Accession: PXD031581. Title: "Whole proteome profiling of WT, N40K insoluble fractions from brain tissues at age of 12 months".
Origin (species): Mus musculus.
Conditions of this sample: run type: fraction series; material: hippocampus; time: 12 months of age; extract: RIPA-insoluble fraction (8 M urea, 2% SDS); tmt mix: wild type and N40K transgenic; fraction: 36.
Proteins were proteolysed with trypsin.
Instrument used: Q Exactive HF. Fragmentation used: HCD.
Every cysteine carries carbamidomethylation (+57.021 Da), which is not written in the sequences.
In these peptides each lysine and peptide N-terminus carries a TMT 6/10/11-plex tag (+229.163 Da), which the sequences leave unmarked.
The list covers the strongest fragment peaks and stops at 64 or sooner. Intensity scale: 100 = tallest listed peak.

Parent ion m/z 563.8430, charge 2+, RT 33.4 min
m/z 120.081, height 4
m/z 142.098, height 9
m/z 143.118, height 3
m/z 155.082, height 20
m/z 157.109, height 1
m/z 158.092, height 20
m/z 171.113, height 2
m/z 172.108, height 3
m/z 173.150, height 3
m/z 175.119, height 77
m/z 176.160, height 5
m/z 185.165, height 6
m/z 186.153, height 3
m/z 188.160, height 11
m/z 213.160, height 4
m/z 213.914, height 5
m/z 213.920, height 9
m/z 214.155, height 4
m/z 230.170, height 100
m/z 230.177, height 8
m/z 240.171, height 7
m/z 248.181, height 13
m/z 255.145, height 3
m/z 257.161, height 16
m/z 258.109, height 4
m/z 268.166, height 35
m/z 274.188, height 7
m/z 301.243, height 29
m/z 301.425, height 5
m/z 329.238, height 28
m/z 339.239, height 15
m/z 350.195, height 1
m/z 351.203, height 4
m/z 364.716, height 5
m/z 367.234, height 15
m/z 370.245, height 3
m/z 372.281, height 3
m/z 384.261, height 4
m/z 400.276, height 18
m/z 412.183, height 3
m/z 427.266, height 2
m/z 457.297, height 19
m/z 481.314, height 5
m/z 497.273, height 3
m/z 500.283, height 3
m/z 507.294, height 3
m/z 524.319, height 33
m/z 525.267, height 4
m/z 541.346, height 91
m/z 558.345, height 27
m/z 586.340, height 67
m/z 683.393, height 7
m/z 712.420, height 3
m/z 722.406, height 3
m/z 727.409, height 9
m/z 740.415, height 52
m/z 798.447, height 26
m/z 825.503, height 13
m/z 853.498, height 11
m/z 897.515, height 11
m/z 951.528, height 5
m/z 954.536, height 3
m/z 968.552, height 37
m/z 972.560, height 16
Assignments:
ion	m/z
y1 +R	175.119
y2 +V	274.188
y5 +PGL	541.346
y7 +GE	727.409
y8 +A	798.447
b1 +V	329.238
b2 +A	400.276
b3 +G	457.297
b4 +E	586.340
b5 +P	683.393
b6 +G	740.415
b7 +L	853.498
y1-H2O	157.109
y1-NH3	158.092
y2-NH3	257.161
y3-NH3	370.245
y4-NH3	427.266
y5-NH3	524.319
b6-H2O	722.406
a1	301.243
a2	372.281
a4	558.345
a6	712.420
a7	825.503
int. GL-CO	143.118
int. PG	155.082
int. GL	171.113
int. LV-CO	185.165
int. LV	213.160
int. AGE	258.109
int. PGL	268.166
int. PGLV	367.234
intact tag	230.170
Plausible peptides:
#1 VAGEPGLVR (confidence 99%)
Monoisotopic mass: 1125.6709 Da
Error: +0.5 ppm
Source protein: Striated muscle-specific serine/threonine-protein kinase (Speg, Q62407)
Residues: 2402-2410
Observed mass: 1125.671 Da